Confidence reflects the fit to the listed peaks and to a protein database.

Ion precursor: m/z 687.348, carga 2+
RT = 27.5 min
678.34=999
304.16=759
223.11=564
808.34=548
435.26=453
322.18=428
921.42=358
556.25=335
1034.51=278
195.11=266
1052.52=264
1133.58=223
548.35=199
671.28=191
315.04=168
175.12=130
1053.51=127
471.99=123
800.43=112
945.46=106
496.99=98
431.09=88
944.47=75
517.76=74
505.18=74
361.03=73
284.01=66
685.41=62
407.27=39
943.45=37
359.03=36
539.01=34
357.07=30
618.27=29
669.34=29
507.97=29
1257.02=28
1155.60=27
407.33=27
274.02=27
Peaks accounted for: 678.34 is p-H2O++, 304.16 is y2, 223.11 is b2-H2O, 808.34 is y6, 435.26 is b4-H2O, 322.18 is b3-H2O, 921.42 is y7, 556.25 is y4, 1034.51 is y8, 1052.52 is b9-H2O, 1133.58 is y9, 548.35 is b5-H2O, 671.28 is y5, 175.12 is y1, 800.43 is b7-H2O, 517.76 is y8++, 505.18 is int(HDHD), 685.41 is b6-H2O
Hits:
* [Acetyl]-TPVLLHDHDER - almost certain
Formula: C59H92N18O20
From protein: Aminoacylase-1 (ACY1, Q03154)
Protein's organism: Homo sapiens
Observed mass: 1372.681 Da
Order not shown by the fragments: T1-P2, H8-D9

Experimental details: Sample: Homo sapiens. The peptides come from proteins digested with trypsin. Fragment ions were generated by HCD.